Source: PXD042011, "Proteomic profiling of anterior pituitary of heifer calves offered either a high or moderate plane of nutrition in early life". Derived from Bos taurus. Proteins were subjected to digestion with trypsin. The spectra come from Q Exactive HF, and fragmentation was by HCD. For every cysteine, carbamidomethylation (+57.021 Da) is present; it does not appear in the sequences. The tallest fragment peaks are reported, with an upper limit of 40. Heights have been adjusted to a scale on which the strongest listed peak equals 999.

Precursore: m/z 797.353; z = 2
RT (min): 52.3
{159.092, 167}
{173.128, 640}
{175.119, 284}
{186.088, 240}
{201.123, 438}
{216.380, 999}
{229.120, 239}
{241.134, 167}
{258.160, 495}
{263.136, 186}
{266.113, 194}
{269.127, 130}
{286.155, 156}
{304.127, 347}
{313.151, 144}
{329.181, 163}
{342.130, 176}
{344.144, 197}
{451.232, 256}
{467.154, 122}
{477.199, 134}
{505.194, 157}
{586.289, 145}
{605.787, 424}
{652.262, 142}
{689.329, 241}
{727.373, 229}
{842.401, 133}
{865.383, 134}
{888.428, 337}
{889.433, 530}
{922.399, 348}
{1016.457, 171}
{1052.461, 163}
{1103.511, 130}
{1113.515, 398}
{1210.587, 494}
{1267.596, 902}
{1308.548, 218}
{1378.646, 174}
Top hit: WVEQEGPEYWDR
Est. probability: 90%
Modified residues: none; Chemical formula: C73H96N18O23; Bond coverage: 4 of 11; Neutral mass: 1592.691 Da; Order taken from the database: W1-V2, E3-E5, P7-D11
Fragment annotation:
159.092 → Imm-W
175.119 → y1+
258.160 → a2+
286.155 → b2+
865.383 → y6+
922.399 → y7+
1308.548 → y10+